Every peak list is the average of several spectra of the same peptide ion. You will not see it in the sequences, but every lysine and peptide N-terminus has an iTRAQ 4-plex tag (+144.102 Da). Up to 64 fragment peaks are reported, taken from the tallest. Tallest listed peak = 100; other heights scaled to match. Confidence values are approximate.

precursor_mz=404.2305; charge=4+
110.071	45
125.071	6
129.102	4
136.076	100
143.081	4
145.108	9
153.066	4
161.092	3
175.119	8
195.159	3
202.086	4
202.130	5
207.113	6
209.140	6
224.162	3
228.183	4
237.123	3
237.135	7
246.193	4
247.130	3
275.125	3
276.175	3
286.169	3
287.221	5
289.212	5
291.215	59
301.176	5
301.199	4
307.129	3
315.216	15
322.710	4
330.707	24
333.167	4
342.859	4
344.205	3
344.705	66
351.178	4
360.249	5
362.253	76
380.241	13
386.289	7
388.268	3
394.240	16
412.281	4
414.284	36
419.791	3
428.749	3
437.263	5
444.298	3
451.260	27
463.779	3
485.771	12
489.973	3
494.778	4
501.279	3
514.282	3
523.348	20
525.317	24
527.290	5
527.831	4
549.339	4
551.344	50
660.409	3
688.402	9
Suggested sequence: GIVHHVNSTYAK [confident]
Calculated mass: 1612.8929 Da
Share of listed intensity explained: 79%
Bond coverage: 11 of 11
Fragment annotation:
- 110.071: imm(H)
- 136.076: imm(Y)
- 145.108: tag ion
- 202.086: NS internal
- 202.130: b1+
- 209.140: VH-CO internal
- 237.135: VH internal
- 247.130: HH-CO internal
- 275.125: HH internal
- 276.175: b4++
- 287.221: a2+
- 291.215: y1+
- 301.176: b7+++
- 315.216: b2+
- 344.705: b5++
- 351.178: HVN internal
- 362.253: y2+
- 386.289: a3+
- 394.240: b6++
- 414.284: b3+
- 451.260: b7++
- 485.771: b8-H2O++
- 494.778: b8++
- 523.348: a4+
- 525.317: y3+
- 551.344: b4+
- 660.409: a5+
- 688.402: b5+

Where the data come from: Derived from Plasmodium falciparum. The technique used to fragment the peptides was HCD.